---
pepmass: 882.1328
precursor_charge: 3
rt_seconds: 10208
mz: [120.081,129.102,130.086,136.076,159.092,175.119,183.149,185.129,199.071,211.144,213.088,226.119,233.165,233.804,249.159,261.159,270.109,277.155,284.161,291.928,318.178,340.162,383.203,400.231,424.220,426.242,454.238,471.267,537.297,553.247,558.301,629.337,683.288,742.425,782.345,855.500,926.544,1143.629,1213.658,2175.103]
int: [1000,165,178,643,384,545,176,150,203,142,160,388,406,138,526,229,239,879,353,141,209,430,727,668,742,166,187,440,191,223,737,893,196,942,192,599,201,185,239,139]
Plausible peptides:
#1 YLFLPQNPDMVIADTAIIASAPQR - 0.99
PTMs: none | Calculated mass: 2643.3731 Da | Precursor error: +1.3 ppm | From protein: Glycerol dehydrogenase (PMI2766, B4EYT0) | Protein positions: 144-167 | Protein's organism: Proteus mirabilis | Precursor neutral mass: 2643.377 Da | Residues the ladder does not order: Y1-L2, L4-I12, A13-T15, P22-Q23
Annotation: 120.08 (imm(F)) | 136.08 (imm(Y)) | 175.12 (y1) | 183.15 (internal LP-CO) | 185.13 (internal IA) | 211.14 (internal LP) | 213.09 (internal PD) | 226.12 (internal PQ) | 233.17 (internal LF-CO) | 249.16 (a2) | 261.16 (internal LF) | 277.16 (b2) | 340.16 (internal PQN) | 383.20 (y3-NH3) | 400.23 (y3) | 424.22 (b3) | 454.24 (y4-NH3) | 471.27 (y4) | 558.30 (y5) | 629.34 (y6) | 683.29 (internal PQNPDM) | 742.43 (y7) | 855.50 (y8) | 926.54 (y9) | 1213.66 (y12)

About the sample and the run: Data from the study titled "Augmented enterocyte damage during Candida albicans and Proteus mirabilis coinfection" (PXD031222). Species in the dataset: Candida albicans and Proteus mirabilis HI4320. The sample: strain: HI4320; medium: KBM cell culture medium; treatment: none (unconditioned medium); time: 5 h. Proteins were proteolysed with trypsin. The data come from Q Exactive HF.